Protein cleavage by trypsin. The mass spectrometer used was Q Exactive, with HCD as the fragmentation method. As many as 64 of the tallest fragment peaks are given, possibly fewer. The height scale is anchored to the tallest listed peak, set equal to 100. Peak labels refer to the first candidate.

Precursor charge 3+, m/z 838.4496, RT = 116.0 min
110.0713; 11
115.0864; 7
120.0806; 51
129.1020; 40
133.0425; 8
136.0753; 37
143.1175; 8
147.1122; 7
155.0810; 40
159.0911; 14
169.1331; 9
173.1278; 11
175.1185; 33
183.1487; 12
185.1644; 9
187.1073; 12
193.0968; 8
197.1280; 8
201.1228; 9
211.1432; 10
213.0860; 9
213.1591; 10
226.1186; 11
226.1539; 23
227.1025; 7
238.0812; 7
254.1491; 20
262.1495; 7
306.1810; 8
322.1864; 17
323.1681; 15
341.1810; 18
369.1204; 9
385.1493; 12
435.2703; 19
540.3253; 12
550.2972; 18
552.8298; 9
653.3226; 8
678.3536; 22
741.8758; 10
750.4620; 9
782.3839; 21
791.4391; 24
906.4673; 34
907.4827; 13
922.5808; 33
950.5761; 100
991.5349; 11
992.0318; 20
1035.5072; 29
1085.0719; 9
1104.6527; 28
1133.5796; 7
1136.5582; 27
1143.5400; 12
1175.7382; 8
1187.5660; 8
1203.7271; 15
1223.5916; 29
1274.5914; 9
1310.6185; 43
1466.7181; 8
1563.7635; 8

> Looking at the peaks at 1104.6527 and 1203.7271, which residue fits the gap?
Peak-to-peak difference 99.0744; matches valine (V), residue mass 99.0684.

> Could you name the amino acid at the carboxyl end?
Arginine, i.e. R.

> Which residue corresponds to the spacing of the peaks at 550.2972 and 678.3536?
gap=128.0564; residue=glutamine (Q); residue mass=128.0586

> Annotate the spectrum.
[(115.09, "a(2)"), (120.08, "imm F"), (155.08, "internal PG"), (173.13, "internal IS-CO"), (175.12, "y(1)"), (183.15, "internal PI-CO"), (187.11, "internal VS"), (201.12, "internal IS"), (211.14, "internal PI"), (254.15, "internal PGV"), (262.15, "b(5)-NH3²⁺"), (322.19, "y(2)"), (341.18, "internal PGVS"), (435.27, "y(3)"), (540.33, "b(5)"), (550.30, "y(4)"), (552.83, "b(11)²⁺"), (678.35, "y(5)"), (750.46, "b(7)"), (782.38, "y(14)²⁺"), (791.44, "y(6)"), (906.47, "y(7)"), (922.58, "a(9)"), (950.58, "b(9)"), (1035.51, "y(8)"), (1104.65, "b(11)"), (1136.56, "y(9)"), (1203.73, "b(12)"), (1223.59, "y(10)"), (1310.62, "y(11)"), (1466.72, "y(13)"), (1563.76, "y(14)")]

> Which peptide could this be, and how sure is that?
{"AAQLRPISLPGVSSTEDLQDLFR": "99%"}

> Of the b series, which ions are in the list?
b5, b7, b9, b11 and b12.

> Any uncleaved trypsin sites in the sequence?
No missed cleavages.

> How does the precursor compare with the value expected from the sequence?
The theoretical m/z is 838.4501, which gives an error of -0.6 ppm.

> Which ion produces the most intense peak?
Identity of m/z 950.5761: b(9) - the first 9 residues (AAQLRPISL), charge 1+.